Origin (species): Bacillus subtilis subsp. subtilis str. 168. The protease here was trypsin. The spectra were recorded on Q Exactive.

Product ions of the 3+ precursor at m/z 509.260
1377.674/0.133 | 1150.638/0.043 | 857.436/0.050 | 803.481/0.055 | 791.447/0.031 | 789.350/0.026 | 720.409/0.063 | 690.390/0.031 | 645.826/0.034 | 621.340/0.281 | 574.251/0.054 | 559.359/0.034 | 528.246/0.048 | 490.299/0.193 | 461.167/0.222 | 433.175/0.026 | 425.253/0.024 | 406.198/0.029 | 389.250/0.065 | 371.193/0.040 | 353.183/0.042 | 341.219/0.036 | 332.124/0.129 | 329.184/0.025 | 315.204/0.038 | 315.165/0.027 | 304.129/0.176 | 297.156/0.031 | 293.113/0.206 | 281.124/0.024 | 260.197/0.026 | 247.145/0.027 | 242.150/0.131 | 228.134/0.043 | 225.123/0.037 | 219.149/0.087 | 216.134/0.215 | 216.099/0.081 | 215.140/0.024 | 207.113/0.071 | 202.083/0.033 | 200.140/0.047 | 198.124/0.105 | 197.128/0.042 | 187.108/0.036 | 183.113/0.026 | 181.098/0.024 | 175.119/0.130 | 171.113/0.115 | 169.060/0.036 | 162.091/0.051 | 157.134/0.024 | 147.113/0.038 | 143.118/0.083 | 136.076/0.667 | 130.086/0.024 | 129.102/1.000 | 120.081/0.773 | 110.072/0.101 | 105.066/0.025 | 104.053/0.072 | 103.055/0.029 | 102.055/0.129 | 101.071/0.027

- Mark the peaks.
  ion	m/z
imm(F)	120.08
y5	621.34
y4	490.30
y1	175.12
imm(E)	102.06
a2	219.15
imm(M)	104.05
y3	389.25
y6	720.41
y7	791.45
b2	247.15
b8-NH3	789.35

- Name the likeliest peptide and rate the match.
  FVNSGTEAVMTTIR
Est. probability: 0.99

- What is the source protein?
  Glutamate-1-semialdehyde 2,1-aminomutase 2 (gsaB, P71084), residues 113 to 126.

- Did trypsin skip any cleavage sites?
  There are none.

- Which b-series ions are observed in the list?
  b2.